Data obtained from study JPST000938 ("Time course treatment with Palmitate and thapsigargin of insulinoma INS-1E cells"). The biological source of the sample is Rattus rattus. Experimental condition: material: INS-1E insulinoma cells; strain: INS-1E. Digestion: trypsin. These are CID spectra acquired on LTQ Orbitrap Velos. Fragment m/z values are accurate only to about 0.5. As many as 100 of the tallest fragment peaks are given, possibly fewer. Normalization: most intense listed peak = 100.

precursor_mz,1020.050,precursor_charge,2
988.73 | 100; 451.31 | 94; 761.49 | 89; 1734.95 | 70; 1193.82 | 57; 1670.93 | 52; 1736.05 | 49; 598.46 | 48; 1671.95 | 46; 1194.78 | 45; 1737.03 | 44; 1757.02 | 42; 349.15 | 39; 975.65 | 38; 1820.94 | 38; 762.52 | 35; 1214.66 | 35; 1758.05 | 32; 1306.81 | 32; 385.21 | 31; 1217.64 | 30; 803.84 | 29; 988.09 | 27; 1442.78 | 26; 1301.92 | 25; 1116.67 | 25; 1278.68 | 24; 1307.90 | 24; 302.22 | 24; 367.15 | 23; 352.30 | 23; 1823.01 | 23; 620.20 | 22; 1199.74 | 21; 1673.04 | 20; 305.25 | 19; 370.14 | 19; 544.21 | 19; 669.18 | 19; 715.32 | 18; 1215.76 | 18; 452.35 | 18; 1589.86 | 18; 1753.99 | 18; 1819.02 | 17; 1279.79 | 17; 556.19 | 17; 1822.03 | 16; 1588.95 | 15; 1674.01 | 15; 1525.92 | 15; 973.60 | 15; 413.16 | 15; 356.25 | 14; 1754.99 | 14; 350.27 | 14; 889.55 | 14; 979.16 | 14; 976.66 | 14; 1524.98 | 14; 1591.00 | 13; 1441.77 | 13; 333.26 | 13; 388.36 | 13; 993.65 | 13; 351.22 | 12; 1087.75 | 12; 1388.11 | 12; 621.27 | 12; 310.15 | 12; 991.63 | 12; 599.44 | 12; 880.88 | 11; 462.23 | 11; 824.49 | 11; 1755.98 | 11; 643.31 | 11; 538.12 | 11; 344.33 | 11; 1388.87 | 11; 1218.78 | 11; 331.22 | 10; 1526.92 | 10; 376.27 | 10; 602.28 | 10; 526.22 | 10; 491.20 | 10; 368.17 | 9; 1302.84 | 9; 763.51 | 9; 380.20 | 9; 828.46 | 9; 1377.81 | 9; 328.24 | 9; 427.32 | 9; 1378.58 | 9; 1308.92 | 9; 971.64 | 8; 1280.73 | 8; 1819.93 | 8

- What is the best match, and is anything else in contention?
  [+42.0106]-M[+15.9949]EDGELIK[+304.2054]YFK[+304.2054] (near certain)

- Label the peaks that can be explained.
  y1 451.31
y3 761.49
y4 1193.82
y2 598.46
y4 13C 1194.78
y3 13C 762.52
y5 1306.81
b8 1278.68
y5 13C 1307.90
b5 620.20
b6-18 715.32
y1 13C 452.35
b8 13C 1279.79
y8-17 or b10 1588.95
b9 1441.77
y2 13C 599.44
b5-18 602.28
b4 491.20
b7-18 828.46

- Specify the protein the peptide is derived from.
  Translation initiation factor eIF2B subunit alpha (Eif2b1, Q64270, Rattus norvegicus), residues 1 to 11.

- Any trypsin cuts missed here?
  The chain stayed uncut after K8, which makes 1.